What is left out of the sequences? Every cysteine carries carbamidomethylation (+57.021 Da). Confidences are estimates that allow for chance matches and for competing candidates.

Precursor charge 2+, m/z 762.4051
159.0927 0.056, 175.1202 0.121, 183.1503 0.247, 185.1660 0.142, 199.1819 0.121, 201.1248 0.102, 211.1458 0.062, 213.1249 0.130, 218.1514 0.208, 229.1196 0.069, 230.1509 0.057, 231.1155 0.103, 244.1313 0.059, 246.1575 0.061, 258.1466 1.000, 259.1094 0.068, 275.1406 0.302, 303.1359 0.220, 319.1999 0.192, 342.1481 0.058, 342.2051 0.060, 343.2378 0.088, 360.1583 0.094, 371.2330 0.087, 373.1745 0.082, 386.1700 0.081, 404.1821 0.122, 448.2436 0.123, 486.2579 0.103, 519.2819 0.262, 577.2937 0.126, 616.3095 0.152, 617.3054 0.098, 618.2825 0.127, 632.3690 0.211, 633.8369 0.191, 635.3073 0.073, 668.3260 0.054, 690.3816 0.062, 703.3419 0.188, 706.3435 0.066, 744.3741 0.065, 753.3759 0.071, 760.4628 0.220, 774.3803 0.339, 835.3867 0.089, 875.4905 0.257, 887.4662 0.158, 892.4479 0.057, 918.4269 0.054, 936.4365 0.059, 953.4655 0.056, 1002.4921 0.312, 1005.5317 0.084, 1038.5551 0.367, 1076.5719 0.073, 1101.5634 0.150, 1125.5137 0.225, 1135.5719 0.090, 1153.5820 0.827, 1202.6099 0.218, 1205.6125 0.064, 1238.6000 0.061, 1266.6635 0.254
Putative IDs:
- SGLIDYDKLAETAK, high, 99%
Monoisotopic mass: 1522.7879 Da; Source protein: Serine hydroxymethyltransferase (692975, Q2F5L3); Protein's organism: Bombyx mori
Identified fragments: y2 218.1514 | y3 319.1999 | y4 448.2436 | y5 519.2819 | y6 632.3690 | y7 760.4628 | y8 875.4905 | y9 1038.5551 | y10 1153.5820 | y10++ 577.2937 | y11 1266.6635 | y11++ 633.8369 | y12++ 690.3816 | b3 258.1466 | b4 371.2330 | b5 486.2579 | b8 892.4479 | b9 1005.5317 | b10 1076.5719 | b11 1205.6125 | y2-NH3 201.1248 | y10-H2O 1135.5719 | a3 230.1509 | a4 343.2378 | int ID 229.1196 | int DK 244.1313 | int LID 342.2051 | int AETA 373.1745

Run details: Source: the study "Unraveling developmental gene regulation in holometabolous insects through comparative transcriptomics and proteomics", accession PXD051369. The sample material stems from Bombyx mori. Sample details: material: whole animal; time: egg, freshly laid (white); stage: egg. The digesting enzyme was trypsin. The instrument in this experiment was Orbitrap Exploris 480; ions were fragmented by HCD.